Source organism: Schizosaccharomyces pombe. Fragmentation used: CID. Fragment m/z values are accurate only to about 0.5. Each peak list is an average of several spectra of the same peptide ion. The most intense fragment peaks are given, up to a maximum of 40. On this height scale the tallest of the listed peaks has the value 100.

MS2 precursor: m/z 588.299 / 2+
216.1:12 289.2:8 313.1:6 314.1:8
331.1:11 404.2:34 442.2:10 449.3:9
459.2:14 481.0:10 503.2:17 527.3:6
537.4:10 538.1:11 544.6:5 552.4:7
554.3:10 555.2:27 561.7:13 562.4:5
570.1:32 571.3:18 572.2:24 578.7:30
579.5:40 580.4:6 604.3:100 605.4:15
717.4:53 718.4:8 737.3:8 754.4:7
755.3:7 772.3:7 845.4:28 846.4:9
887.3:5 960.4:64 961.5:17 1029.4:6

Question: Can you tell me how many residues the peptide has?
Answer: The peptide has 11 residues.

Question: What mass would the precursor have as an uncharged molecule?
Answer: 1174.583 Da, the result of (m/z minus 1.00728) times 2.

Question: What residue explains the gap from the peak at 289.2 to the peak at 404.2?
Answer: Here the gap is 115.0, a match for aspartate (D) with its residue mass of 115.0.

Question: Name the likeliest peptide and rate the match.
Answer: TNDQITVDAAK [almost certain, 99%]

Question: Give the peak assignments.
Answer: 604.3 y6; 960.4 y9; 717.4 y7; 579.5 precursor-H2O++; 404.2 y4; 845.4 y8; 555.2 b5-NH3; 572.2 b5; 961.5 y9 13C; 503.2 y5; 605.4 y6 13C; 459.2 b4; 216.1 b2; 331.1 b3; 554.3 b5-H2O; 442.2 b4-NH3; 481.0 y9++; 846.4 y8 13C; 718.4 y7 13C; 289.2 y3; 314.1 b3-NH3; 754.4 b7-H2O; 772.3 b7; 313.1 b3-H2O; 1029.4 b10; 887.3 b8

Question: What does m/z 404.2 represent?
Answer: m/z 404.2 represents y4, namely the last 4 residues (DAAK), charge 1+.

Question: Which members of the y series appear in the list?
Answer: y3, y4, y5, y6, y7, y8 and y9.

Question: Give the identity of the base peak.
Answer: The peak at m/z 604.3 is assigned to y6, which represents the last 6 residues (TVDAAK), charge 1+.